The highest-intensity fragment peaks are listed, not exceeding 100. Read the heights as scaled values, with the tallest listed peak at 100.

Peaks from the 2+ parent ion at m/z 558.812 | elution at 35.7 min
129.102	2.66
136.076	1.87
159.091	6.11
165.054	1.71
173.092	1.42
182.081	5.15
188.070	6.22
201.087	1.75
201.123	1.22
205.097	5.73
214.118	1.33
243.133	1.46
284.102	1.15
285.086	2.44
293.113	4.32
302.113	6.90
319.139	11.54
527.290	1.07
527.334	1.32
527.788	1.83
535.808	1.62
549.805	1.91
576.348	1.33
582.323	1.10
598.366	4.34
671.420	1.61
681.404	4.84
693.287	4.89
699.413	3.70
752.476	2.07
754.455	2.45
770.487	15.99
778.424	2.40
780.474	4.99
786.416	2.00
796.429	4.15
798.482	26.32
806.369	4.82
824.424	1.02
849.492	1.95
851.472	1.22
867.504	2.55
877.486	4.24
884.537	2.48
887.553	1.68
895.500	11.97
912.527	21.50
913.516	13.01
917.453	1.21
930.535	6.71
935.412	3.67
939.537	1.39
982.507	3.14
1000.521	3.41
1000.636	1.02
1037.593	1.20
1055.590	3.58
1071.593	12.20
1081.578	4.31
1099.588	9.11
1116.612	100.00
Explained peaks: [(1116.612, "p"), (798.482, "b7"), (912.527, "b8"), (770.487, "a7"), (895.500, "b8-NH3"), (319.139, "y2"), (302.113, "y2-NH3"), (159.091, "immonium W"), (205.097, "y1"), (780.474, "b7-H2O"), (681.404, "b6-H2O"), (598.366, "b5"), (699.413, "b6"), (549.805, "p-H2O(2+)"), (671.420, "a6"), (527.334, "b4")]
Best candidate: REKLATVNW [99%]
Mods: none
Calculated mass: 1115.6087 Da
Bonds covered: 5 of 8
From protein: Zinc finger protein-like 1 (ZFPL1, O95159)
Position in protein: 119-127
Organism: Homo sapiens
Neutral mass: 1115.609 Da

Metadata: The sample was prepared from Homo sapiens. Experimental condition: strain: C8166; material: T cell line cells; treatment: uninfected; extract: HLA class I-bound peptides (W6/32 immunoprecipitation). Digestion enzyme: none used. These spectra were measured on Orbitrap Fusion Lumos.